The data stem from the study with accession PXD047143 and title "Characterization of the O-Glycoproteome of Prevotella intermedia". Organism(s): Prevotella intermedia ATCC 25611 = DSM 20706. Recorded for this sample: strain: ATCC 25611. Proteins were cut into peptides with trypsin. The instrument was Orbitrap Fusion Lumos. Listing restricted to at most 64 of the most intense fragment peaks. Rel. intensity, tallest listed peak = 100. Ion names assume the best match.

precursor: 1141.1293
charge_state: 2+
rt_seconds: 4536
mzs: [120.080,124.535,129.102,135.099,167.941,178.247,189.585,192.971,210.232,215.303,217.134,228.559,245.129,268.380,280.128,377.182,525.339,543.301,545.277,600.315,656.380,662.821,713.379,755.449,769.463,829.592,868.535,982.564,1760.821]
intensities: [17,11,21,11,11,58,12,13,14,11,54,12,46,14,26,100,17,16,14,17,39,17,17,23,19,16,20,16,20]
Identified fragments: 280.128 [y2+ +FN] | 377.182 [y3+ +P] | 525.339 [b6+] | 656.380 [b7+ +M] | 769.463 [b8+ +I] | 868.535 [b9+ +V] | 982.564 [b10+ +N] | 120.080 [imm. F]
Peptide call: IGIIGAMIVNPEILILDEPFN, 90%
Mods: none; Monoisotopic mass: 2280.2439 Da; Precursor mass error: +0.0 ppm; Intensity explained: 37%; Peptide ends: one end was not made by the enzyme; Order not shown by the fragments: I1-A6, P11-E18, F20-N21